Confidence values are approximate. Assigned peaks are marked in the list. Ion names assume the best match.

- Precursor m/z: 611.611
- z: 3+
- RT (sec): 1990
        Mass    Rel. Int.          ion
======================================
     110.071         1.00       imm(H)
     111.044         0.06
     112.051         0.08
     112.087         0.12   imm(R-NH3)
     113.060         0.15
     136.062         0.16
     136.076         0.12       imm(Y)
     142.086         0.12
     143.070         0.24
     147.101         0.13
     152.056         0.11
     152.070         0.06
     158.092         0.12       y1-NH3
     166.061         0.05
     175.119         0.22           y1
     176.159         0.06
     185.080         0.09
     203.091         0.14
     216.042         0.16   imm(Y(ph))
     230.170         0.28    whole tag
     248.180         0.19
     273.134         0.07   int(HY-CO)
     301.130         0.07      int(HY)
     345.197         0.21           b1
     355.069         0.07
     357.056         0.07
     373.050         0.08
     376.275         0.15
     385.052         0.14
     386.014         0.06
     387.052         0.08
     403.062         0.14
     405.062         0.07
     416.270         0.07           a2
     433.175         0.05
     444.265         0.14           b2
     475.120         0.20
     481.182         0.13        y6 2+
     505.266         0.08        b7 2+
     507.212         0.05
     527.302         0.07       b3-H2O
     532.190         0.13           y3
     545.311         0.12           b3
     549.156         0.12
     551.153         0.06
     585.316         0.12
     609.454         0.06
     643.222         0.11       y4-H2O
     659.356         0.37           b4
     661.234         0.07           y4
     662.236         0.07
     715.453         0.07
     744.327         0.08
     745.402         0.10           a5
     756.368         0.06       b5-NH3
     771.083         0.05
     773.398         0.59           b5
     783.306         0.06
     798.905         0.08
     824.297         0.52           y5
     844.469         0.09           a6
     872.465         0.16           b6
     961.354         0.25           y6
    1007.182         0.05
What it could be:
1. (tmt)-DVTNNVHYENY(ph)R	secure, 99%
Modifications: a TMT 6/10/11-plex tag on the N-terminus and phosphorylation on Y11
Calculated mass: 1831.8093 Da
Bonds covered: 10 of 11
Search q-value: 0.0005
Protein's organism: Homo sapiens
Stretches of unproven order: N10-Y11

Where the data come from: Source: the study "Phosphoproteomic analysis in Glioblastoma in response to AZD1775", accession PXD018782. The sample material stems from Homo sapiens. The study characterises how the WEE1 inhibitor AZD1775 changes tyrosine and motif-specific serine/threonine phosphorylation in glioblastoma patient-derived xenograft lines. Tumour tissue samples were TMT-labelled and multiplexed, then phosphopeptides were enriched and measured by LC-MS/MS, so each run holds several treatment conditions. Sample conditions: strain: patient-derived xenograft line GBM84; material: glioblastoma xenograft tumour tissue; health: glioblastoma; method: TMT10plex labelling. Enzymatic digestion was performed using trypsin. Fragment ions were generated by HCD.